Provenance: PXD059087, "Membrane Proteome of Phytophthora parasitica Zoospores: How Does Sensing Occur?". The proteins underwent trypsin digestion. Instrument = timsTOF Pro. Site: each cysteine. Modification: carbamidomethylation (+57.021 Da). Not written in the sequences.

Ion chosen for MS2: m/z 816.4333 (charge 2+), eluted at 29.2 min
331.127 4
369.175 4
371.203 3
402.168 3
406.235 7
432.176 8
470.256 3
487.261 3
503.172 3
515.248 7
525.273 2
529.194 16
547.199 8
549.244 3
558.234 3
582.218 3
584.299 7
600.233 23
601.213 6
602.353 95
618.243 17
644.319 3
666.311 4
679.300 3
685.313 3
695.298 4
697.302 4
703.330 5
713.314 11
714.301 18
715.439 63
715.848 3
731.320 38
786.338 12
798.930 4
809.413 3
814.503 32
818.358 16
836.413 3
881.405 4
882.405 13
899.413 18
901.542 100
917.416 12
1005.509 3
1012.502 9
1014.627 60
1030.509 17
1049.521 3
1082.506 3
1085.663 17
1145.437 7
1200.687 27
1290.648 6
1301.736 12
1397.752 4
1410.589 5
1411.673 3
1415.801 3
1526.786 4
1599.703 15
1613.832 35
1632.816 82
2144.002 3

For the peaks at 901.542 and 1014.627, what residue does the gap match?
Observed 113.085, residue mass 113.084, matched to leucine or isoleucine (L/I).

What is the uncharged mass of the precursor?
(m/z − 1.00728) × 2 = 1630.852 Da.

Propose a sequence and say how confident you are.
SENTDALSVIPVTASK, probability 0.99

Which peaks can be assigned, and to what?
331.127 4 b3
369.175 4 ?
371.203 3 ?
402.168 3 ?
406.235 7 y4
432.176 8 b4
470.256 3 ?
487.261 3 ?
503.172 3 ?
515.248 7 ?
525.273 2 ?
529.194 16 b5-H2O
547.199 8 b5
549.244 3 ?
558.234 3 ?
582.218 3 ?
584.299 7 ?
600.233 23 b6-H2O
601.213 6 b6-NH3
602.353 95 y6
618.243 17 b6
644.319 3 ?
666.311 4 ?
679.300 3 ?
685.313 3 ?
695.298 4 ?
697.302 4 ?
703.330 5 a7
713.314 11 b7-H2O
714.301 18 b7-NH3
715.439 63 y7
715.848 3 ?
731.320 38 b7
786.338 12 ?
798.930 4 ?
809.413 3 ?
814.503 32 y8
818.358 16 b8
836.413 3 ?
881.405 4 ?
882.405 13 ?
899.413 18 b9-H2O
901.542 100 y9
917.416 12 b9
1005.509 3 ?
1012.502 9 b10-H2O
1014.627 60 y10
1030.509 17 b10
1049.521 3 ?
1082.506 3 ?
1085.663 17 y11
1145.437 7 ?
1200.687 27 y12
1290.648 6 ?
1301.736 12 y13
1397.752 4 y14-H2O
1410.589 5 ?
1411.673 3 ?
1415.801 3 y14
1526.786 4 ?
1599.703 15 ?
1613.832 35 ?
1632.816 82 ?
2144.002 3 ?

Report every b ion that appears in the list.
b3, b4, b5, b6, b7, b8, b9 and b10.

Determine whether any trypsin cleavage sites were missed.
No missed cleavages.